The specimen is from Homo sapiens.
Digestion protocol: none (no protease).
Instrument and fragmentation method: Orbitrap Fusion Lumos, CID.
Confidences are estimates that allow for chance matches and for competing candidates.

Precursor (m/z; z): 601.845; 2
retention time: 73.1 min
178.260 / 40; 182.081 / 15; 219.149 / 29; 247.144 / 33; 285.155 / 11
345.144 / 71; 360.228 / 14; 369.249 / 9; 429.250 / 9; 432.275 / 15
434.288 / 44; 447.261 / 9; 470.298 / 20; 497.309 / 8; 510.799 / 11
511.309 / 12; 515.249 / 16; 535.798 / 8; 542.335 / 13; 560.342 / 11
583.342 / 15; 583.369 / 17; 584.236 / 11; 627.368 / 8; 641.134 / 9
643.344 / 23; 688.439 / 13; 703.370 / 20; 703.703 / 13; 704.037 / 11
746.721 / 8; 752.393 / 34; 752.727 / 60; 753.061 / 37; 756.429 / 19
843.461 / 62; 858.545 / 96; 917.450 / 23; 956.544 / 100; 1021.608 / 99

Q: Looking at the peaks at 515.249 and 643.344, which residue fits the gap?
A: Taking the difference yields 128.095, in agreement with lysine (K), residue mass 128.095.

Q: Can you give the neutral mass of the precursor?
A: Multiplying (m/z − 1.00728) by 2 gives a neutral mass of 1201.675 Da.

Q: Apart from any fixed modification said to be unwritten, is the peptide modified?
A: The answer is no.

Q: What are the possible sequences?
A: VFLSIKGIYY [99%]

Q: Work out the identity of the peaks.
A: {"182.081": "y1", "219.149": "a2", "247.144": "b2", "345.144": "y2", "360.228": "b3", "429.250": "b4-H2O", "447.261": "b4", "511.309": "b9 2+", "515.249": "y4", "542.335": "b5-H2O", "560.342": "b5", "643.344": "y5", "688.439": "b6", "756.429": "y6", "843.461": "y7", "858.545": "b8", "956.544": "y8", "1021.608": "b9"}

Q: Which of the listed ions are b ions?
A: b2, b3, b4, b5, b6, b8 and b9.

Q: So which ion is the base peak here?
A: At m/z 956.544: y8, corresponding to the last 8 residues (LSIKGIYY), charge 1+.